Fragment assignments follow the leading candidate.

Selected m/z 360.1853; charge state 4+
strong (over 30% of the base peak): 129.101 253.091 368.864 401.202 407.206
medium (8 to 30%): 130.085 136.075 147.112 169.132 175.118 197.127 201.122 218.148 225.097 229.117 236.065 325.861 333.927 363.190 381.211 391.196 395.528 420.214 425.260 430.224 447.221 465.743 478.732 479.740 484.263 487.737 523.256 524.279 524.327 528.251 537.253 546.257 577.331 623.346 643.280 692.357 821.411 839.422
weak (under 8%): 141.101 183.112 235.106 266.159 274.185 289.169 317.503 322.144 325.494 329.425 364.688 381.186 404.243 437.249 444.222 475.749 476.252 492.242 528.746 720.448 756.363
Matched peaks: 147.112 (y1 +K) | 218.148 (y2 +A) | 381.211 (y3 +Y) | 444.222 (y7^2) | 129.101 (y1-H2O) | 130.085 (y1-NH3) | 201.122 (y2-NH3) | 381.186 (int. DHK) | 391.196 (int. KFD) | 528.251 (int. DHKF) | 136.075 (imm(Y))
Potential peptides:
1) (cam)-LDHKFDLMYAK	35%
2) LDHKFDLM(cam)YAK	15%
3) LDH(cam)KFDLMYAK	10%
These differ only in where the modification sits.

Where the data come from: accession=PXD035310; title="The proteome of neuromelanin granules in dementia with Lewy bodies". The sample was prepared from Homo sapiens. For digestion, trypsin was used. The instrument was Orbitrap Fusion Lumos, and the fragmentation method was HCD.